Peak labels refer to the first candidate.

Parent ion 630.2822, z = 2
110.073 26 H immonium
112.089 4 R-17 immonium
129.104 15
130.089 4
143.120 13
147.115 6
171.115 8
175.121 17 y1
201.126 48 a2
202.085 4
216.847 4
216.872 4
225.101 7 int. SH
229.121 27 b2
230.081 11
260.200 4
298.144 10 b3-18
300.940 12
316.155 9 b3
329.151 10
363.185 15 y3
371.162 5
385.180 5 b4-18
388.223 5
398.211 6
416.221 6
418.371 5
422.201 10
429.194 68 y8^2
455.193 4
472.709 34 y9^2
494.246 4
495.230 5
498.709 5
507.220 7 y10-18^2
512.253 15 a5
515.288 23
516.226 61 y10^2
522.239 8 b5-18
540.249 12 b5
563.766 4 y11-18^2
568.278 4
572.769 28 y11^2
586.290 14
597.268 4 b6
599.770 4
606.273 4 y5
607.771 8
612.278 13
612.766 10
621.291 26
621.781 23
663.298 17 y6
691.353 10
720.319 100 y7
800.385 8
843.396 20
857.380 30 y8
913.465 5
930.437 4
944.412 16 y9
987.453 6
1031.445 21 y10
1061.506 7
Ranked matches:
1. DLSSHGGNEGMR: very strong, 99%
Modifications: none
Molecular formula: C48H78N18O20S
Error: +10.9 ppm
Share of listed intensity explained: 64%
Bond coverage: 9 of 11
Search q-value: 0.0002
Organism: Carnobacterium maltaromaticum
Neutral mass: 1258.550 Da

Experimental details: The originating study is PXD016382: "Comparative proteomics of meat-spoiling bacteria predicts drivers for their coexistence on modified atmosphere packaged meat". Sample details: material: bacterial cells; medium: meat simulation medium; time: exponential growth phase. Protease used: trypsin. Data were collected with HCD fragmentation on Q Exactive HF-X.